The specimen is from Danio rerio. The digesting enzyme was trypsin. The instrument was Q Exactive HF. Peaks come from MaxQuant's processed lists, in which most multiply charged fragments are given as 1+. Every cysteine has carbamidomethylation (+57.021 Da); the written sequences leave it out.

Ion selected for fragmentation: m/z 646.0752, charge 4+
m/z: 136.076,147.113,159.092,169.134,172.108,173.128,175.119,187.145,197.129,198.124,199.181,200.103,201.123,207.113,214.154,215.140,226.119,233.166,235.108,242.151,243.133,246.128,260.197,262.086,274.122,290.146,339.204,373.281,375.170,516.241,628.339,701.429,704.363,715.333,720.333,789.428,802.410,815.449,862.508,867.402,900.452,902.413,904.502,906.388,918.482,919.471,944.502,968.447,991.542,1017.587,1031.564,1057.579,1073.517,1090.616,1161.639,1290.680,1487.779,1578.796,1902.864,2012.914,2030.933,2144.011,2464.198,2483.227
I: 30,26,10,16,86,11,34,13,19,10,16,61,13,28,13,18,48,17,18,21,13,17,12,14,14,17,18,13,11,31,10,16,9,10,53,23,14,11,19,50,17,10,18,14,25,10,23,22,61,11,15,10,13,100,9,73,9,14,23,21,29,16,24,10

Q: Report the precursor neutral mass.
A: 2580.272 Da, where the mass equals 4 times (m/z − 1.00728).

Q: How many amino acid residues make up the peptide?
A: Its length is 23 residues.

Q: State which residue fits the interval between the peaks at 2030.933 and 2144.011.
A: A residue mass of 113.084, that of leucine or isoleucine (L/I), matches the observed gap of 113.078.

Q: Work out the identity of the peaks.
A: 175.119 (y1+), 290.146 (y2+), 516.241 (y4+), 720.333 (y6+), 867.402 (y7+), 968.447 (y8+), 902.413 (y16++), 1902.864 (y17+), 2030.933 (y18+), 2144.011 (y19+), 197.129 (b2+), 2012.914 (y18-H2O+), 2464.198 (y22-H2O+), 169.134 (a2+), 339.204 (int. PQI)

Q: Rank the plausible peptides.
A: {"VPQIIQVSERPGDGHTFGFPEDR": "99%"}

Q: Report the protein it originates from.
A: Fibronectin (fn1b, A2CEW3), residues 2205 to 2227.

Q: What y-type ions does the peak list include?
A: y1, y2, y4, y6, y7, y8, y16, y17, y18 and y19.